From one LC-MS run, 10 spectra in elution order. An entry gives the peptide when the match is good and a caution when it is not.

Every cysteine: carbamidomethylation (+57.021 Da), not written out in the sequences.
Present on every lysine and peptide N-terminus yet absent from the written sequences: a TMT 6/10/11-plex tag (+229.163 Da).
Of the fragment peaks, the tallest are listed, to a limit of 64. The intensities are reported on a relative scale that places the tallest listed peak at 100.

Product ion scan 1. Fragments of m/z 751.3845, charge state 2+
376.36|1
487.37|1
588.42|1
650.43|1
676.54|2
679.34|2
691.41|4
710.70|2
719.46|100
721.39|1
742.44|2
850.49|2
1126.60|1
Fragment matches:
376.36,y(1)
650.43,b(3)
850.49,b(5)
Match: EQYAEM[Oxidation]EK [90%]
Modified residues: oxidation on M6 | Formula: C59[13C]8H106N12[15N]2O22S | Source protein: Biogenesis of lysosome-related organelles complex 1 subunit 5 (BLOC1S5, Q8TDH9) | Species: Homo sapiens | Observed mass: 1500.754 Da | Stretches of unproven order: E1-Y3, A4-E5, M6-E7

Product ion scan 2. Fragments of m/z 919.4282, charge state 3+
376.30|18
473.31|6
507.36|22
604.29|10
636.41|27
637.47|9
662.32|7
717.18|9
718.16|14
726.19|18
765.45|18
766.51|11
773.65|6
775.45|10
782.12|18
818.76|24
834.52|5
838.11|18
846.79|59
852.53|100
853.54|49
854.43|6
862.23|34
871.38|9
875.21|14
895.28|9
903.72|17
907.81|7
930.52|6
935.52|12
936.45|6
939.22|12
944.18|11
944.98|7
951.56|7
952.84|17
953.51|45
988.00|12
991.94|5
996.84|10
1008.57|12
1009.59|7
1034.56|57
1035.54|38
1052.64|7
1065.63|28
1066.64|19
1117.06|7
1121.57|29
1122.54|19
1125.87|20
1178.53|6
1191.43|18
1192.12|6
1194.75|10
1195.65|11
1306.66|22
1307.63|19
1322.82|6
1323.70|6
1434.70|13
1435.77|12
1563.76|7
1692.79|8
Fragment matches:
376.30,y(1)
507.36,y(2)
636.41,y(3)
765.45,y(4)
852.53,y(5)
951.56,y(6)
1008.57,y(7)
1065.63,y(8)
1194.75,y(9)
1322.82,y(10)
726.19,y(11)^2+
818.76,y(13)^2+
862.23,y(14)^2+
991.94,y(16)^2+
473.31,b(3)
604.29,b(4)
775.45,b(6)
935.52,b(7)
1034.56,b(8)
1121.57,b(9)
1178.53,b(10)
1306.66,b(11)
1434.70,b(12)
718.16,b(12)^2+
782.12,b(13)^2+
846.79,b(14)^2+
875.21,b(15)^2+
903.72,b(16)^2+
952.84,b(17)^2+
996.84,b(18)^2+
1125.87,b(20)^2+
834.52,y(5)-18
944.18,b(17)-18^2+
637.47,y(3) isotope
766.51,y(4) isotope
853.54,y(5) isotope
936.45,b(7) isotope
1009.59,y(7) isotope
1035.54,b(8) isotope
1066.64,y(8) isotope
1122.54,b(9) isotope
1307.63,b(11) isotope
1323.70,y(10) isotope
1435.77,b(12) isotope
Match: AGDMGNCVSGQQQEGGVSEEMK [99%]
Modified residues: only the fixed ones | Formula: C104[13C]8H184N30[15N]2O42S3 | Source protein: Raftlin (RFTN1, Q14699) | Species: Homo sapiens | Observed mass: 2755.263 Da | Stretches of unproven order: A1-D3, G5-N6

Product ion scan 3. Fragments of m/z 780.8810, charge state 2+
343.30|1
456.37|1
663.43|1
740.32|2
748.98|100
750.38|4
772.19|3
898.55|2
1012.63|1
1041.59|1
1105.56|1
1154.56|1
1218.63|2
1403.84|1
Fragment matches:
1218.63,y(9)
343.30,b(1)
456.37,b(2)
740.32,y(5)-17
772.19,p-18^2+
Match: LLSNM[Oxidation]MCQYR [45%] / LLSNMM[Oxidation]CQYR [15%]
Observed mass: 1559.747 Da

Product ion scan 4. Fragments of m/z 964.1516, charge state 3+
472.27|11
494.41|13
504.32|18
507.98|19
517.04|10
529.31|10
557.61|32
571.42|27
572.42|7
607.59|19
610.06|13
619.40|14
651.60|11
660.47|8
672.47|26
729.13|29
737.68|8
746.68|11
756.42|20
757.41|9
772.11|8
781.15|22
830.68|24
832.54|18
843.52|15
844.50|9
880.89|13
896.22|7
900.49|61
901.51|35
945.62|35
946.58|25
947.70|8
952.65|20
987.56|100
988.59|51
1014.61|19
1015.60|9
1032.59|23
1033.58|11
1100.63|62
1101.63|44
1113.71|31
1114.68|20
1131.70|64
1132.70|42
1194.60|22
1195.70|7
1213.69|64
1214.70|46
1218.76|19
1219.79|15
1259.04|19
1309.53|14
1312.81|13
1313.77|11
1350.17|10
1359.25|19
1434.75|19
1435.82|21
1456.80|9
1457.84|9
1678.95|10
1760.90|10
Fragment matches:
504.32,y(4)
619.40,y(5)
756.42,y(6)
843.52,y(7)
900.49,y(8)
987.56,y(9)
494.41,y(9)^2+
1100.63,y(10)
1213.69,y(11)
607.59,y(11)^2+
1312.81,y(12)
1456.80,y(14)
729.13,y(14)^2+
880.89,y(17)^2+
472.27,b(2)
571.42,b(3)
672.47,b(4)
832.54,b(5)
945.62,b(6)
1032.59,b(7)
1131.70,b(8)
1218.76,b(9)
610.06,b(9)^2+
660.47,b(10)^2+
1434.75,b(11)
746.68,b(12)^2+
896.22,b(15)^2+
952.65,b(16)^2+
1259.04,b(22)^2+
1309.53,b(23)^2+
1014.61,b(7)-18
1113.71,b(8)-18
737.68,b(12)-18^2+
781.15,b(13)-18^2+
830.68,b(14)-18^2+
572.42,b(3) isotope
757.41,y(6) isotope
844.50,y(7) isotope
901.51,y(8) isotope
946.58,b(6) isotope
988.59,y(9) isotope
1033.58,b(7) isotope
1101.63,y(10) isotope
1132.70,b(8) isotope
1214.70,y(11) isotope
1219.79,b(9) isotope
1313.77,y(12) isotope
1435.82,b(11) isotope
1457.84,y(14) isotope
Match: NQVTCLSVSTDGSVLLSGSHDETVR [99%]
Modified residues: only the fixed ones | Formula: C116[13C]4H201N34[15N]O45S | Source protein: WD repeat-containing protein 18 (WDR18, Q9BV38) | Species: Homo sapiens | Observed mass: 2889.433 Da | Stretches of unproven order: N1-Q2, V24-R25

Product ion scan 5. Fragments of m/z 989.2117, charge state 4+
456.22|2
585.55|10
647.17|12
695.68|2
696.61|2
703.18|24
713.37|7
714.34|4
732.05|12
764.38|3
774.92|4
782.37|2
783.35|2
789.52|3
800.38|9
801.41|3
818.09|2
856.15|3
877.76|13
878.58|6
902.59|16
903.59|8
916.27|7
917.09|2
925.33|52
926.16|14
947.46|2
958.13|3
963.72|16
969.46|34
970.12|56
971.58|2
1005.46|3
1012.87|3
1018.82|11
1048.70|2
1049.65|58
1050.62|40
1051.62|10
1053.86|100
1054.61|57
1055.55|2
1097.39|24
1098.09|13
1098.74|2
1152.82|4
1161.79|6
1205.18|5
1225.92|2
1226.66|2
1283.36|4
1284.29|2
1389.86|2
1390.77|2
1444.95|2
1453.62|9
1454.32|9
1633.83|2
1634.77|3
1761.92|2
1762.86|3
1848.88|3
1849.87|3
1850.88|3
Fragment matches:
456.22,y(4)
800.38,y(16)^2+
877.76,y(18)^2+
1053.86,y(22)^2+
1097.39,y(23)^2+
732.05,y(23)^3+
1283.36,y(26)^2+
1453.62,y(29)^2+
789.52,b(5)
902.59,b(6)
1049.65,b(7)
1389.86,b(10)
1633.83,b(12)
1761.92,b(13)
1848.88,b(14)
925.33,b(14)^2+
585.55,y(5) or y(18)^3+
969.46,y(20)^2+ or y(29)^3+
903.59,b(6) isotope
1050.62,b(7) isotope
1390.77,b(10) isotope
1762.86,b(13) isotope
1849.87,b(14) isotope
Match: DTLDDLFPNEDEQSPAPSPGGGDVSGQHGGYEIPAR [90%]
Modified residues: only the fixed ones | Formula: C166[13C]4H254N45[15N]O63 | Source protein: Kinesin light chain 2 (KLC2, Q9H0B6) | Species: Homo sapiens | Observed mass: 3952.818 Da | Stretches of unproven order: D1-D5, P8-E10, D11-E12, P15-S18, P19-G20, G21-E32, I33-R36

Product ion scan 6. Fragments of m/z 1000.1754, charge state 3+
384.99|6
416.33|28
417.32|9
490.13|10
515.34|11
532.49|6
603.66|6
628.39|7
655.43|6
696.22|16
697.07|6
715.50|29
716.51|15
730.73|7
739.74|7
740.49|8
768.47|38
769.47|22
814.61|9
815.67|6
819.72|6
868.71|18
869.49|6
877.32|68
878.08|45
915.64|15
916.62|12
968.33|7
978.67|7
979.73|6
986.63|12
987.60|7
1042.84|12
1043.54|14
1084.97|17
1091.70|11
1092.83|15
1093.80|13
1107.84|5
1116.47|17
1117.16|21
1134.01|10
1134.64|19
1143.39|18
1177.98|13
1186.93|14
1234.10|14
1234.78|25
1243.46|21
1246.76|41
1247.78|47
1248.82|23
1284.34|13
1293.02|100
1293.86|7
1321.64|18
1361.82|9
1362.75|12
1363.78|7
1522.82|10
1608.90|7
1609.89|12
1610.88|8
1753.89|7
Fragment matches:
416.33,y(4)
515.34,y(5)
628.39,y(6)
715.50,y(7)
814.61,y(8)
915.64,y(9)
986.63,y(10)
1246.76,y(12)
1361.82,y(13)
1608.90,y(15)
1116.47,y(21)^2+
655.43,b(4)
768.47,b(5)
384.99,b(5)^2+
978.67,b(7)
490.13,b(7)^2+
1091.70,b(8)
603.66,b(9)^2+
696.22,b(11)^2+
739.74,b(12)^2+
819.72,b(13)^2+
877.32,b(14)^2+
1042.84,b(17)^2+
740.49,a(5)
1234.78,a(10)
417.32,y(4) isotope
716.51,y(7) isotope
769.47,b(5) isotope
987.60,y(10) isotope
Match: ACHGLPLINGQSCDPYATVSLVGPSR [99%]
Modified residues: only the fixed ones | Formula: C126[13C]4H209N36[15N]O40S2 | Source protein: Ras GTPase-activating protein 2 (RASA2, Q15283) | Species: Homo sapiens | Observed mass: 2997.504 Da | Stretches of unproven order: A1-G4, P6-L7, G10-Q11, P15-Y16, G23-R26

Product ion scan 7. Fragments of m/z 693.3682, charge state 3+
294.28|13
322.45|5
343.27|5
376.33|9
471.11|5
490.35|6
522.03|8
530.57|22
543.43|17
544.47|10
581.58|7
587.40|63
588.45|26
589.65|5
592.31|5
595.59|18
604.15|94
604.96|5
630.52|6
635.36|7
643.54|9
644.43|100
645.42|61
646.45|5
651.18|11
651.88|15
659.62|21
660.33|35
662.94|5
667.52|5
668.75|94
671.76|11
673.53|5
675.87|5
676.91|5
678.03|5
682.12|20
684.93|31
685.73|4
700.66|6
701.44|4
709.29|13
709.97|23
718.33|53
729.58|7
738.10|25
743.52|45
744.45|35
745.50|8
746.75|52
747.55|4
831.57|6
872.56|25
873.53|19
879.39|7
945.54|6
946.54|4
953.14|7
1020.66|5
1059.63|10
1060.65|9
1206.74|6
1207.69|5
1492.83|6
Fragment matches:
490.35,y(4)
587.40,y(5)
294.28,y(5)^2+
644.43,y(6)
743.52,y(7)
872.56,y(8)
343.27,b(1)
543.43,b(3)
630.52,b(4)
831.57,b(6)
945.54,b(7)
1059.63,b(8)
530.57,b(8)^2+
1206.74,b(9)
604.15,b(9)^2+
668.75,b(10)^2+
718.33,b(11)^2+
746.75,b(12)^2+
376.33,y(3)-17
659.62,b(10)-18^2+ or y(12)-17^2+
588.45,y(5) isotope
946.54,b(7) isotope
1207.69,b(9) isotope
Match: LSISNSNNFEVGPPAFR [99%]
Modified residues: only the fixed ones | Formula: C90[13C]4H145N24[15N]O28 | Source protein: Breast cancer type 2 susceptibility protein (BRCA2, P51587) | Species: Homo sapiens | Observed mass: 2077.083 Da | Stretches of unproven order: S2-I3, N5-S6, P14-R17

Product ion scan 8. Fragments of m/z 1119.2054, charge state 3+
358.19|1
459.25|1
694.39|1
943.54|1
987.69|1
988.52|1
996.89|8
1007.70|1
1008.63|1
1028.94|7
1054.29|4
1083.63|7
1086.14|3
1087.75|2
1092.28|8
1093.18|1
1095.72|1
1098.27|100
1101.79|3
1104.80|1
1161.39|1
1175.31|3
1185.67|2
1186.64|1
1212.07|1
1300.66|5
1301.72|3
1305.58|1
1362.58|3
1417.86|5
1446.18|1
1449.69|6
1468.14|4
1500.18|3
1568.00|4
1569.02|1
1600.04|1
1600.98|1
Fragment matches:
1086.14,y(19)^2+
1500.18,y(26)^2+
1300.66,b(9)
1101.79,b(18)^2+
1175.31,b(19)^2+
1362.58,b(22)^2+
1301.72,b(9) isotope
Match: QTPGWAWEDRPSSTGSTQFPYNPLTM[Oxidation]R [90%]
Modified residues: oxidation on M26 | Formula: C146[13C]4H220N39[15N]O46S | Source protein: Nuclear receptor corepressor 1 (NCOR1, O75376) | Species: Homo sapiens | Observed mass: 3354.594 Da | Stretches of unproven order: T2-E8, R10-Q18, P20-N22, P23-R27

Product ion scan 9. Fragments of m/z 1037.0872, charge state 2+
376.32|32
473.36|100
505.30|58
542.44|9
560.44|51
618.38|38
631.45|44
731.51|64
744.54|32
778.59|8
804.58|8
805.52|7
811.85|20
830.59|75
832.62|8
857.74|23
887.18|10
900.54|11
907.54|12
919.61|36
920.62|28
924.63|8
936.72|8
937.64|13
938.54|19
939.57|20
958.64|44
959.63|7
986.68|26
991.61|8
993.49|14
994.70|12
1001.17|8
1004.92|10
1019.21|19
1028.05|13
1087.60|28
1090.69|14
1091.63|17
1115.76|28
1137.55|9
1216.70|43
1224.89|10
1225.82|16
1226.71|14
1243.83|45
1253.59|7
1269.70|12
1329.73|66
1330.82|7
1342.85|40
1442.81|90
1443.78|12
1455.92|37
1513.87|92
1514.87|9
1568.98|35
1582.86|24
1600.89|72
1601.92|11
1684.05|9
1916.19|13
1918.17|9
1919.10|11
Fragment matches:
376.32,y(1)
473.36,y(2)
560.44,y(3)
631.45,y(4)
744.54,y(5)
857.74,y(6)
986.68,y(7)
1115.76,y(8)
1243.83,y(9)
1342.85,y(10)
1455.92,y(11)
1568.98,y(12)
1684.05,y(13)
505.30,b(2)
618.38,b(3)
731.51,b(4)
830.59,b(5)
958.64,b(6)
1087.60,b(7)
1216.70,b(8)
1329.73,b(9)
1442.81,b(10)
1513.87,b(11)
1600.89,b(12)
542.44,y(3)-18
1225.82,y(9)-18
1582.86,b(12)-18
1028.05,p-18^2+
959.63,b(6) isotope
1330.82,b(9) isotope
1443.78,b(10) isotope
1514.87,b(11) isotope
1601.92,b(12) isotope
Match: CDILVQEELLASPK [99%]
Modified residues: only the fixed ones | Formula: C86[13C]8H159N19[15N]2O28S | Source protein: Chromosome alignment-maintaining phosphoprotein 1 (CHAMP1, Q96JM3) | Species: Homo sapiens | Observed mass: 2072.160 Da | Stretches of unproven order: none

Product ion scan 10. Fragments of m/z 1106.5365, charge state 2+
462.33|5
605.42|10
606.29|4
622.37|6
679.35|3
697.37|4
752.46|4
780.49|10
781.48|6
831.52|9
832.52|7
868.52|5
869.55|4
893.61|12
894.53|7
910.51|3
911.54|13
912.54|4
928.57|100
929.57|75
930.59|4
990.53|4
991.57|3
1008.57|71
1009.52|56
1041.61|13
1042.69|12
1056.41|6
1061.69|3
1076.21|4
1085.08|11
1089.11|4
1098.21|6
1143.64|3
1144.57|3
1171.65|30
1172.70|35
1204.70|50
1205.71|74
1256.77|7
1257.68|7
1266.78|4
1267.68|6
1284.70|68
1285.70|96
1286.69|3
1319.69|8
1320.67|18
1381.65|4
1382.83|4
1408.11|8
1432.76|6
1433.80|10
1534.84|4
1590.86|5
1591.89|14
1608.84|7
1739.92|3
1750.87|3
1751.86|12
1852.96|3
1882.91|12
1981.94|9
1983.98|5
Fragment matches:
605.42,y(5)
831.52,y(7)
928.57,y(8)
1041.61,y(9)
1204.70,y(10)
1319.69,y(11)
1432.76,y(12)
1590.86,y(14)
1750.87,y(15)
462.33,b(2)
622.37,b(3)
679.35,b(4)
780.49,b(5)
893.61,b(6)
1008.57,b(7)
1171.65,b(8)
1284.70,b(9)
1381.65,b(10)
910.51,y(8)-18
911.54,y(8)-17
990.53,b(7)-18
1266.78,b(9)-18
1267.68,b(9)-17
752.46,a(5)
1143.64,a(8)
1256.77,a(9)
606.29,y(5) isotope
781.48,b(5) isotope
894.53,b(6) isotope
912.54,y(8)-17 isotope
929.57,y(8) isotope
1009.52,b(7) isotope
Match: TMCGTLDYLPPEMIEGR [99%]
Modified residues: only the fixed ones | Formula: C92[13C]4H155N22[15N]O30S3 | Observed mass: 2211.058 Da | Stretches of unproven order: T1-M2, P11-E12, M13-R17

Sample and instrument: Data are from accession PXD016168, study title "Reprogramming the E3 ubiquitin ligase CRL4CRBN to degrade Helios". Organism of origin: Homo sapiens. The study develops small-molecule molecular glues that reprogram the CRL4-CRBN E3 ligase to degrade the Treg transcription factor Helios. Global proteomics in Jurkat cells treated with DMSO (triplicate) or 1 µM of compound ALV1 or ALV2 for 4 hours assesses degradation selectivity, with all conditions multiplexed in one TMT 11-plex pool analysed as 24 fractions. Sample conditions: run type: fraction series; strain: Jurkat; material: cells; health: T-cell acute lymphoblastic leukemia cell line; time: 4 hours; tmt channels: vehicle (DMSO) x3, ALV1 1 µM, ALV2 1 µM; fraction: 16. Enzymatic digestion was performed using trypsin. Fragmentation was carried out by CID, with Orbitrap Fusion Lumos as the instrument. Fragment masses are of low resolution, good to about 0.5 m/z.